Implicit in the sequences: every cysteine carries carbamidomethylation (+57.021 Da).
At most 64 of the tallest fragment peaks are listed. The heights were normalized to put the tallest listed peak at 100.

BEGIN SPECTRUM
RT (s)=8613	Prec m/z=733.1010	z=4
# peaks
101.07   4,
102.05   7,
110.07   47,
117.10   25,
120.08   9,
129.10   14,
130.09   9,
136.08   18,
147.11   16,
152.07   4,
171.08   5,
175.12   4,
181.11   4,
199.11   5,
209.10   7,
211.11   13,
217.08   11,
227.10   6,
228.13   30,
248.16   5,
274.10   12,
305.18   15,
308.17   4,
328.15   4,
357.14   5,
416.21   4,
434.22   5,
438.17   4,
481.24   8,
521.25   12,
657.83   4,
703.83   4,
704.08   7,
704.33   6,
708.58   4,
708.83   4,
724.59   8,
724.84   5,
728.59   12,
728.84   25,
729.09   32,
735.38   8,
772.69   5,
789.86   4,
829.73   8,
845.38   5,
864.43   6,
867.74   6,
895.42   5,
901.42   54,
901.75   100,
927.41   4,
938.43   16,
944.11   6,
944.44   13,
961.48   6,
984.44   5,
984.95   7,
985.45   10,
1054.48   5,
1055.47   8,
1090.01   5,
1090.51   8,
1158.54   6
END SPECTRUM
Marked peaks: 147.11 is y(1), 248.16 is y(2), 305.18 is y(3), 434.22 is y(4), 521.25 is y(5), 735.38 is y(7), 864.43 is y(8), 961.48 is y(9), 481.24 is y(9)²⁺, 1054.48 is y(19)²⁺, 1090.01 is y(20)²⁺, 1158.54 is y(21)²⁺, 772.69 is y(21)³⁺, 867.74 is y(24)³⁺, 901.42 is y(25)³⁺, 944.11 is y(26)³⁺, 228.13 is b(2), 984.95 is b(18)²⁺, 129.10 is y(1)-H2O, 130.09 is y(1)-NH3, 416.21 is y(4)-H2O, 209.10 is y(4)-NH3²⁺, 211.11 is b(2)-NH3, 728.59 is precursor-H2O⁴⁺, 728.84 is precursor-NH3⁴⁺, 199.11 is internal PE-CO, 217.08 is internal TD, 227.10 is internal PE, 274.10 is internal TDG, 308.17 is internal GIH, 328.15 is internal PET, 357.14 is internal PGSD, 438.17 is internal HAND, 101.07 is immonium Q, 102.05 is immonium E, 110.07 is immonium H, 136.08 is immonium Y, 729.09 is precursor-NH3⁴⁺ 13C, 901.75 is y(25)³⁺ 13C, 944.44 is y(26)³⁺ 13C, 985.45 is b(18)²⁺ 13C, 1090.51 is y(20)²⁺ 13C
Ranked matches:
1. VQTDGIHANDEIRPGSDYPETLSEGTK (0.99)
Mods: none; Calculated mass: 2928.3737 Da; Precursor error: +0.4 ppm; Explained intensity: 80%; Backbone bonds with an ion: 14 of 26; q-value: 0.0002

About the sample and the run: Material from Brugia malayi was analysed. The sample: material: whole worms; time: adult male; treatment: PNGase F deglycosylation in 18O water; extract: total tryptic peptides (no enrichment). Cleaved with trypsin. Acquired on Q Exactive.